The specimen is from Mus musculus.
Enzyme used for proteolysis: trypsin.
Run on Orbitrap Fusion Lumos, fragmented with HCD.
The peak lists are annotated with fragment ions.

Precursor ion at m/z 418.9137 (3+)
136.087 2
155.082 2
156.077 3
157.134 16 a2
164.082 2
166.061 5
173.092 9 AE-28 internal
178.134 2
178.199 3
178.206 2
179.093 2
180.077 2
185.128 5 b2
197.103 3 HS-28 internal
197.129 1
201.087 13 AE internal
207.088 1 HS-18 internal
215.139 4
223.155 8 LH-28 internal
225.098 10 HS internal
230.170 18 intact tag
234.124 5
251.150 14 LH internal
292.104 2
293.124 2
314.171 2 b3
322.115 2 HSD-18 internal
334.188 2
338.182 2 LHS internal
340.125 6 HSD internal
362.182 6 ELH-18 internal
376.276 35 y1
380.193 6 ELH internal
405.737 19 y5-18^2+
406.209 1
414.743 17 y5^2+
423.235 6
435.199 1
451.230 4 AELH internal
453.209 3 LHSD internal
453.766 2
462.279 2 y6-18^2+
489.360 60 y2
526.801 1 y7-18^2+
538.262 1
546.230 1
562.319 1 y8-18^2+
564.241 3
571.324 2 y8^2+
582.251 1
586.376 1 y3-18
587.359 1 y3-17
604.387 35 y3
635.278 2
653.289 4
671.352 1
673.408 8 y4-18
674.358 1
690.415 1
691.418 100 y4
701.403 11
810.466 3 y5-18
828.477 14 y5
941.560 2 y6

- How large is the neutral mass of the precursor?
  Neutral mass: 1253.719 Da; formula: (m/z − 1.00728) × 3.

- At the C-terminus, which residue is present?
  That is lysine (K).

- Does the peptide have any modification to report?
  Yes. To be listed: a TMT 6/10/11-plex tag on K9.

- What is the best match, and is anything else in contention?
  LAELHSDLK(+229.16) - 0.99

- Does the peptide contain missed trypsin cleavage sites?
  It has none.

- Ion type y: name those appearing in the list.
  y1, y2, y3, y4, y5, y6 and y8.

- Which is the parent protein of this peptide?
  Alpha-2-macroglobulin receptor-associated protein (Lrpap1, P55302), residues 79 to 87.

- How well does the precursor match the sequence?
  The computed m/z is 418.9134; the error is therefore +0.8 ppm.